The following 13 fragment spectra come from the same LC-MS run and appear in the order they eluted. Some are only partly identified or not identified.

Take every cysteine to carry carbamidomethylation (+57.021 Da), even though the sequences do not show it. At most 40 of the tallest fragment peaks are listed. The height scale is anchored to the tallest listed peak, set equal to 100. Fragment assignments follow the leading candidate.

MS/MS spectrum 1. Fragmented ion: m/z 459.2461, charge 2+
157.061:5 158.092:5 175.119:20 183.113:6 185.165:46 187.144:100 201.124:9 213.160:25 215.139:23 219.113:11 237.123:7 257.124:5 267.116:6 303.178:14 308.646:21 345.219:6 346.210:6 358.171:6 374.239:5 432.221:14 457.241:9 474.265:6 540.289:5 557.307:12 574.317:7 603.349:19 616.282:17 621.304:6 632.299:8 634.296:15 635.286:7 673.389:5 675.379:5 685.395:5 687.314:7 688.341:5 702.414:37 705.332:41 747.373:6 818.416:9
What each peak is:
175.119  y1 +R
303.178  y3 +AG
432.221  y4 +E
634.296  y5 +W(+15.99)
705.332  y6 +A
818.416  y7 +L
213.160  b2 +VL
158.092  y1-NH3
616.282  y5-H2O
308.646  y5-H2O²⁺
185.165  a2
Sequences that fit:
* VLAW(+15.99)EAGR, 0.90
Stretches of unproven order: A6-G7

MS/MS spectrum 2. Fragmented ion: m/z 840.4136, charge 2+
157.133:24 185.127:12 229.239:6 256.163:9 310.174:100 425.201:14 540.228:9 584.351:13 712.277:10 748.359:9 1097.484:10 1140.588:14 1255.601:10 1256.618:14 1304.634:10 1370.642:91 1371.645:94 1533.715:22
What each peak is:
310.174  y2 +YK
425.201  y3 +D
1255.601  b10
1370.642  b11 +D
1533.715  b12 +Y
1371.645  b11 M+1
Sequences that fit:
* FTADELRRIMDYK + a sodium ion in place of a proton (+21.982 Da) (site open), 0.40
* anything else, 0.60

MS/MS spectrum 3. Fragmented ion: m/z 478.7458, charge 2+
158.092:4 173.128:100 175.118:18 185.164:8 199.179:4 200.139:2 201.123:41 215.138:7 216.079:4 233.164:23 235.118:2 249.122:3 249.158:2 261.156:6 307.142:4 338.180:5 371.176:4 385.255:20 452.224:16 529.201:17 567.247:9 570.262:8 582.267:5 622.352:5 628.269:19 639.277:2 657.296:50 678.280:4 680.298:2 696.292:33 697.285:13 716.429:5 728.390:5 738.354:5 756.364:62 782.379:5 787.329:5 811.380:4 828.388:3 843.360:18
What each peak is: none made
Sequences that fit: none found

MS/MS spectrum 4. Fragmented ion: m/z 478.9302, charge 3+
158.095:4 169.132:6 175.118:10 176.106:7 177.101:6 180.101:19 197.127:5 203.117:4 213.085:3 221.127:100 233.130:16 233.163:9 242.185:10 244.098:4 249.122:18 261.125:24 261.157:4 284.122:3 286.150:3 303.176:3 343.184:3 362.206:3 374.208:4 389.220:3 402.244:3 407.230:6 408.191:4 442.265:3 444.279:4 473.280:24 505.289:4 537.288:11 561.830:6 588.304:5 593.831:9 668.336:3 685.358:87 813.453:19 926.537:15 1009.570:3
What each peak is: none made
Sequences that fit: not identified

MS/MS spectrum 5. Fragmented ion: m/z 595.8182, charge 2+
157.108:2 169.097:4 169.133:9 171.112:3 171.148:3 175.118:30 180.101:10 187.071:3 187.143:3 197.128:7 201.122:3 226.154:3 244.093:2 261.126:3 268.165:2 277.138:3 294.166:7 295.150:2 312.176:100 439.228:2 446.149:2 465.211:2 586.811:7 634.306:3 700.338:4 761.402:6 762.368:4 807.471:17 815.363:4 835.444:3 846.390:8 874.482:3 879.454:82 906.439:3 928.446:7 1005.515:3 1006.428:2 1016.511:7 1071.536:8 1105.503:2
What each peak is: none made
Sequences that fit: unknown

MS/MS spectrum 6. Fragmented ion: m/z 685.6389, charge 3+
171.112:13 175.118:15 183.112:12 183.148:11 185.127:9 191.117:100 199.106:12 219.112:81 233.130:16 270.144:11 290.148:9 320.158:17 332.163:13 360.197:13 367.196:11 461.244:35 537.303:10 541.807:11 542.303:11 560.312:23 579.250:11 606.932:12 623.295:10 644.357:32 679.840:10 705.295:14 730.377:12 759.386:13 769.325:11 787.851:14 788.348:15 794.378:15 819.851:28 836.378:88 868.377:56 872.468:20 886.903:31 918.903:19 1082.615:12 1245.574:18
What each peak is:
175.118  y1 +R
360.197  y3 +AN
461.244  y4 +T
560.312  y5 +V
794.378  y7 +SM(+15.99)
705.295  y12²⁺
769.325  y13²⁺ +Q
819.851  y14²⁺ +T
868.377  y15²⁺ +P
579.250  y15³⁺
918.903  y16²⁺ +T
219.112  b2 +AF
320.158  b3 +T
542.303  y5-H2O
730.377  y7-CH4SO
787.851  y14-CH4SO²⁺
836.378  y15-CH4SO²⁺
886.903  y16-CH4SO²⁺
191.117  a2
171.112  int TP-CO
199.106  int TP
788.348  y14-CH4SO²⁺ M+1
Sequences that fit:
* AFTPTQAEETYSM(+15.99)VTANR + a sodium ion in place of a proton (+21.982 Da) (site open), 0.90

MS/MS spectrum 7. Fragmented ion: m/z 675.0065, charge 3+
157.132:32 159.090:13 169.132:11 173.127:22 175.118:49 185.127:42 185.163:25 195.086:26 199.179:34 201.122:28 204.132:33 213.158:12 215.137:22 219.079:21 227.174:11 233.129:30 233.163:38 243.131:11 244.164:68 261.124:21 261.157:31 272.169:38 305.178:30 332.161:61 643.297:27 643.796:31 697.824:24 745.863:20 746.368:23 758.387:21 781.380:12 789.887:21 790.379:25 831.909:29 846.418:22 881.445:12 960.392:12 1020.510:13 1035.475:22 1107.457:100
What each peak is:
204.132  y2 +GK
305.178  y3 +T
881.445  y7
697.824  y12²⁺
789.887  y14²⁺ +AI
846.418  y15²⁺ +I
185.127  b2 +LA
332.161  b3 +M(+15.99)
201.122  y4-NH3²⁺
157.132  a2
Sequences that fit:
* LAM(+15.99)IAISGMTHH(+15.99)YFLTGK, 0.30
* LAM(+15.99)IAISGM(+15.99)THHYFLTGK, 0.10
* anything else, 0.60

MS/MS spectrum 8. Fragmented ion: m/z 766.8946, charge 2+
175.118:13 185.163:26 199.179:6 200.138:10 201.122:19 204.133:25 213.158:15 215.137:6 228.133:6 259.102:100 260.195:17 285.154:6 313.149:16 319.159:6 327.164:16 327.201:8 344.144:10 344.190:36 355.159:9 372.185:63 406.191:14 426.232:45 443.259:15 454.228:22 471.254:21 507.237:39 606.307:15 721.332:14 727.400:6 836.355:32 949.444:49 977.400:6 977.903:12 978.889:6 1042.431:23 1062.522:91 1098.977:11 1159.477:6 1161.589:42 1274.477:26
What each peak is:
204.133  y2 +GK
319.159  y3 +D
406.191  y4 +S
721.332  y7 +EVS
836.355  y8 +D
949.444  y9 +I
1062.522  y10 +I
1161.589  y11 +V
344.144  int DEV
Sequences that fit:
* AGELVIIDEVSSDGK isolated at M+1, 0.99
Stretches of unproven order: A1-L4, E9-S11, G14-K15

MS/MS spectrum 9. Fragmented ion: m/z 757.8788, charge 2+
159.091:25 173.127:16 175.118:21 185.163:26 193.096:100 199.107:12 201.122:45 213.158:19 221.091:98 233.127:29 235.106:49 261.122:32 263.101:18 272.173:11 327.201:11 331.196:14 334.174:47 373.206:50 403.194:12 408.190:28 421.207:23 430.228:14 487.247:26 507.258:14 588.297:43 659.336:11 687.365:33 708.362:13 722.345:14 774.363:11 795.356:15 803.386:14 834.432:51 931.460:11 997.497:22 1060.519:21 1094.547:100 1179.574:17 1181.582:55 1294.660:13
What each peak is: none made
Sequences that fit: no reliable match

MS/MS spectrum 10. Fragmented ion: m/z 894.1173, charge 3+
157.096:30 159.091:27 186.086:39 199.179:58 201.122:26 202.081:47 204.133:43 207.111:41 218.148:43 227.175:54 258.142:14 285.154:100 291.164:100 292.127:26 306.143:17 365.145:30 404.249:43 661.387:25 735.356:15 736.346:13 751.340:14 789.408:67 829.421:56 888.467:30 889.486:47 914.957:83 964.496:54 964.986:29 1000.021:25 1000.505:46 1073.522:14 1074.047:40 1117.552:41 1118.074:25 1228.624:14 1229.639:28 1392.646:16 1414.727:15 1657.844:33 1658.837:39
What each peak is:
204.133  y2 +GK
291.164  y3 +S
404.249  y4 +I
661.387  y7 +SGI
1657.844  y16
829.421  y16²⁺
914.957  y18²⁺ +GN
157.096  b2 +VG
285.154  b3 +Q
258.142  int SGI
306.143  int SFA
1658.837  y16 M+1
Sequences that fit:
* VGQFSFAIGNPFGQDHTLTSGIISGK isolated at M+2, 0.55
* VGQFSFAIGN(+0.98)PFGQDHTLTSGIISGK isolated at M+1, 0.30
* VGQ(+0.98)FSFAIGNPFGQDHTLTSGIISGK isolated at M+1, 0.05

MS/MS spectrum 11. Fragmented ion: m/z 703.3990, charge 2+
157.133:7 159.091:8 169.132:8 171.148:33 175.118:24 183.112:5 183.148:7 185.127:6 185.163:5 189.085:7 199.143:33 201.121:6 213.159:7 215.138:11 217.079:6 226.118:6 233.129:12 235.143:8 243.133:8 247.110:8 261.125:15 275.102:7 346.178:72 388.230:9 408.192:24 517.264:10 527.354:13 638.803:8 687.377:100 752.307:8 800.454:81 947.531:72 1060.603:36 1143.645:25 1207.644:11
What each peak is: none made
Sequences that fit: no reliable match

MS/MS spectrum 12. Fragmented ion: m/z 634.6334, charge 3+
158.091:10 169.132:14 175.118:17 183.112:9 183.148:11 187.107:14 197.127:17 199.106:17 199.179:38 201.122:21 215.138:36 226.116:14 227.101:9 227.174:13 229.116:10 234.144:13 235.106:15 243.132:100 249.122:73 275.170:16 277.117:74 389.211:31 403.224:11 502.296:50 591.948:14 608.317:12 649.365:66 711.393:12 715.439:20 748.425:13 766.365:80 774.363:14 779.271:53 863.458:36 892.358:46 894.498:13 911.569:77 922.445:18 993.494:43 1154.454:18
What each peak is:
403.224  y4
502.296  y5 +V
649.365  y6 +F
748.425  y7 +V
863.458  y8 +D
774.363  y14²⁺
226.116  b3 +AGP
779.271  b8
892.358  b9 +L
1154.454  b11 +FD
201.122  y2-NH3
993.494  y9-NH3
Sequences that fit:
* AGPEDTEGLFDVFVNAAK plus a sodium ion in place of a proton (+21.982 Da), site not determined, 0.90

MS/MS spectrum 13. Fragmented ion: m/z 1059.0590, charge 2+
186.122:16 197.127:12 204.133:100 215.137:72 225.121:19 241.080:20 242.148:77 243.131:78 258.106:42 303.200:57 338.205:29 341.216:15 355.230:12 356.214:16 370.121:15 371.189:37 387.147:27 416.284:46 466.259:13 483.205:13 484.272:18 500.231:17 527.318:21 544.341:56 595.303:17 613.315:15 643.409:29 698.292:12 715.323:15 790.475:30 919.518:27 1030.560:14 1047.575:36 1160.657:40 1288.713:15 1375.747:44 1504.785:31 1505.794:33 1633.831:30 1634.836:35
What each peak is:
204.133  y2 +GK
303.200  y3 +V
416.284  y4 +L
544.341  y5 +Q
643.409  y6 +V
1633.831  y14
243.131  b2 +E(+14.02)V
356.214  b3 +L
484.272  b4 +Q
186.122  y2-H2O
527.318  y5-NH3
225.121  b2-H2O
338.205  b3-H2O
466.259  b4-H2O
215.137  a2
242.148  int LQ
341.216  int VLQ
1634.836  y14 M+1
Sequences that fit:
* E(+14.02)VLQTEED(+14.02)LM(+15.99)EIVQLVGK, 0.10
* E(+14.02)VLQETEDLM(+15.99)E(+14.02)IVQLVGK, 0.10
* E(+14.02)VLQTEEDLM(+15.99)E(+14.02)IVQLVGK, 0.05
* E(+14.02)VLQTE(+14.02)EDLM(+15.99)EIVQLVGK, 0.05
* anything else, 0.70

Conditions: Proteins were digested with trypsin. Note that the instrument was Q Exactive.